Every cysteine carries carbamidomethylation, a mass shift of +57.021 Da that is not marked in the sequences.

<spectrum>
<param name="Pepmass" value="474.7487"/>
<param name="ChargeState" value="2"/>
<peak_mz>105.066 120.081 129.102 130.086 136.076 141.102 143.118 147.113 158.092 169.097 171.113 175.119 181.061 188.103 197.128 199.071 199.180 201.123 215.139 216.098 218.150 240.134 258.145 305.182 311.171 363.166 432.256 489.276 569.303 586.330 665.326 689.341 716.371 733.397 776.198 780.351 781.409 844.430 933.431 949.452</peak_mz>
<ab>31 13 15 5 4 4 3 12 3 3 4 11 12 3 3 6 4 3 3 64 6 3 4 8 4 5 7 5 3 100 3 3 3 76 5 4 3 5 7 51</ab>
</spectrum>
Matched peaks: 586.330 (y_5); 733.397 (y_6); 216.098 (b_2); 120.081 (immonium F); 175.119 (y_1); 199.071 (b_2-NH3); 844.430 (y_7-NH3); 489.276 (y_4); 363.166 (b_3); 188.103 (a_2); 716.371 (y_6-NH3); 569.303 (y_5-NH3); 158.092 (y_1-NH3)
Peptide call: SQFPSQVR (98%)
Precursor error: +0.4 ppm
Share of listed intensity explained: 58%
Bond coverage: 4 of 7
Precursor neutral mass: 947.483 Da
Order taken from the database: S1-Q2, S5-V7

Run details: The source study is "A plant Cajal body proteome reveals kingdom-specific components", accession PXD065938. Species sampled: Nicotiana benthamiana. Sample conditions: material: leaf nuclear fractions and isolated Cajal bodies; extract: fluorescence-activated sorted nuclei and particles, crosslink reversed; method: label-free, Orbitrap Exploris 480, top20 HCD; pooled peak list. Protein cleavage by trypsin. Fragment m/z values are singly charged equivalents where a charge could be assigned, and as recorded otherwise.